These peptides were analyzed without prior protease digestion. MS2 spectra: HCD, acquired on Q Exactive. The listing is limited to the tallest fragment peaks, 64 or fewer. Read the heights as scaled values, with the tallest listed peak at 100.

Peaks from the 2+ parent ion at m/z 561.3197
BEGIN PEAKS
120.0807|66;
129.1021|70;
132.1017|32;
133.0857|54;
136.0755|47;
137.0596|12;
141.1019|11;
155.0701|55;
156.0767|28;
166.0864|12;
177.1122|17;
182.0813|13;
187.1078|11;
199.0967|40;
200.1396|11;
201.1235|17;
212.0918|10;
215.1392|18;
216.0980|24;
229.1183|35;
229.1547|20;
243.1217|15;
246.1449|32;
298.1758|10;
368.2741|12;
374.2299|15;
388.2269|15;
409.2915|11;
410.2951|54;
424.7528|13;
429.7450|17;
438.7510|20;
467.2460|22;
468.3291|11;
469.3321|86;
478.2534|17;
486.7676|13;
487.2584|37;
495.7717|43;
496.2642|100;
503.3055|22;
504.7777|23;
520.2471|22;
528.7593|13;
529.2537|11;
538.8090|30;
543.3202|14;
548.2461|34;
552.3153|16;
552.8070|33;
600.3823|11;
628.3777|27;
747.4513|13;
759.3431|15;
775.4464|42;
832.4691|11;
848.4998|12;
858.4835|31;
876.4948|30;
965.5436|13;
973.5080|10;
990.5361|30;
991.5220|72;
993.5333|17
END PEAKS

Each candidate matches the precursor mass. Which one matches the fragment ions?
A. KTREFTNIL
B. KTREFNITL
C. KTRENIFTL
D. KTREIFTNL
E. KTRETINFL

Chosen: D (KTREIFTNL). Matches among the b and y ions: 4 for A, 4 for B, 4 for C, 10 for D and 4 for E.

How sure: confident
Peak assignments: 120.0807 imm F; 132.1017 y1+; 229.1183 y2-NH3+; 246.1449 y2+; 388.2269 b6++; 429.7450 b7-H2O++; 438.7510 b7++; 486.7676 b8-H2O++; 487.2584 b8-NH3++; 495.7717 b8++; 552.3153 prec-H2O++; 552.8070 prec-NH3++; 600.3823 a5+; 628.3777 b5+; 747.4513 a6+; 775.4464 b6+; 848.4998 a7+; 858.4835 b7-H2O+; 876.4948 b7+; 973.5080 b8-NH3+; 990.5361 b8+; 993.5333 y8+